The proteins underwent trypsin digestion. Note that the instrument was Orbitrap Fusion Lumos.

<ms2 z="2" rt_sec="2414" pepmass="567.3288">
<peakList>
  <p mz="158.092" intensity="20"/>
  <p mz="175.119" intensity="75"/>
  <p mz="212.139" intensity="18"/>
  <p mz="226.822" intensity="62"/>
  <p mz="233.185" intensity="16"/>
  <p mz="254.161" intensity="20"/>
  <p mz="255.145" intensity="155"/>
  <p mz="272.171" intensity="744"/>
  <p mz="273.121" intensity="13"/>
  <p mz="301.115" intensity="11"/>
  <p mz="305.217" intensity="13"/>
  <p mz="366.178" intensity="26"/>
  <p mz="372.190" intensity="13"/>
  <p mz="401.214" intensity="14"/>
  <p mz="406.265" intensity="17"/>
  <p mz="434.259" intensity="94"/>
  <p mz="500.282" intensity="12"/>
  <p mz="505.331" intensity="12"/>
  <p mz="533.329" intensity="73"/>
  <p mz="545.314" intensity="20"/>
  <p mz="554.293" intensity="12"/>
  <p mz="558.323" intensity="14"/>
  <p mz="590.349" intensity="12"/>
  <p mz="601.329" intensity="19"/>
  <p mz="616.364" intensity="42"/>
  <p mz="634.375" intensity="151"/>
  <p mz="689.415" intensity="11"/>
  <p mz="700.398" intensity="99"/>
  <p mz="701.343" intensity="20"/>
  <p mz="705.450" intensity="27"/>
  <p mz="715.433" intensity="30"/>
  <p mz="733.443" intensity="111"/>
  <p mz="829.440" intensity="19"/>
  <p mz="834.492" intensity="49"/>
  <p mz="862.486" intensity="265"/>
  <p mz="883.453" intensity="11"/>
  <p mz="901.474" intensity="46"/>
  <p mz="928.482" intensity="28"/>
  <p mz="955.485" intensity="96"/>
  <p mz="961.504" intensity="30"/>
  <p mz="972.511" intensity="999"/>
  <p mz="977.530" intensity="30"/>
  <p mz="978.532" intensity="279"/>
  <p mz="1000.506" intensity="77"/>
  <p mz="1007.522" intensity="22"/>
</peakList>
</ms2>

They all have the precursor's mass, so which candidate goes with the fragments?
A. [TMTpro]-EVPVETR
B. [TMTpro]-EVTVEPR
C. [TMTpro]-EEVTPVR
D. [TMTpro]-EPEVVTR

B ([TMTpro]-EVTVEPR). b and y ions that find a matching peak: 5 for A, 11 for B, 3 for C and 3 for D.

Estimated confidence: firm, 99%
Fragment assignments: 158.09 = y1-NH3; 175.12 = y1; 254.16 = y2-H2O; 255.15 = y2-NH3; 272.17 = y2; 305.22 = cleaved tag; 401.21 = y3; 406.27 = a1; 434.26 = b1; 500.28 = y4; 505.33 = a2; 533.33 = b2; 558.32 = prec-H2O(2+); 601.33 = y5; 616.36 = b3-H2O; 634.38 = b3; 700.40 = y6; 705.45 = a4; 715.43 = b4-H2O; 733.44 = b4; 834.49 = a5; 862.49 = b5